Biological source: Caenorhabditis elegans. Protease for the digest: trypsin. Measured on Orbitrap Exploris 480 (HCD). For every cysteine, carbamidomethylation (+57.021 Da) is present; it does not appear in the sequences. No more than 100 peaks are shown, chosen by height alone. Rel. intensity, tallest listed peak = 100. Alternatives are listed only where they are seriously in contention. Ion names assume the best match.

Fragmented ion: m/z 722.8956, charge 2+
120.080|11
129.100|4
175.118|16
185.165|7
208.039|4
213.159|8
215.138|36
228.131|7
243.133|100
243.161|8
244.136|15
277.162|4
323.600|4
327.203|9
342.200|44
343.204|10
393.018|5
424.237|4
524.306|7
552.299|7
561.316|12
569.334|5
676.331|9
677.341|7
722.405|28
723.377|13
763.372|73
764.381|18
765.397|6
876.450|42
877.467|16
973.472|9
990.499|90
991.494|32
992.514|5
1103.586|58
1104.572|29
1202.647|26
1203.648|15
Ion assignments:
y1 175.12
y4 561.32
y5 676.33
y6 763.37
y7 876.45
y8 990.50
y9 1103.59
y9²⁺ 552.30
y10 1202.65
b2 243.13
b3 342.20
b5 569.33
y8-NH3 973.47
a2 215.14
int(VL-CO) 185.17
int(VL) 213.16
int(LN) 228.13
int(VLN) 327.20
b2 13C 244.14
b3 13C 343.20
y6 13C 764.38
y8 13C 991.49
y10 13C 1203.65
ID: LEVLNLSDCLIR [99%]
Mods: only the fixed ones; Chemical formula: C62H109N17O20S; Calculated monoisotopic mass: 1443.7756 Da; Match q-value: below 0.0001; Organism: Caenorhabditis elegans; Residues the ladder does not order: L1-E2, C9-I11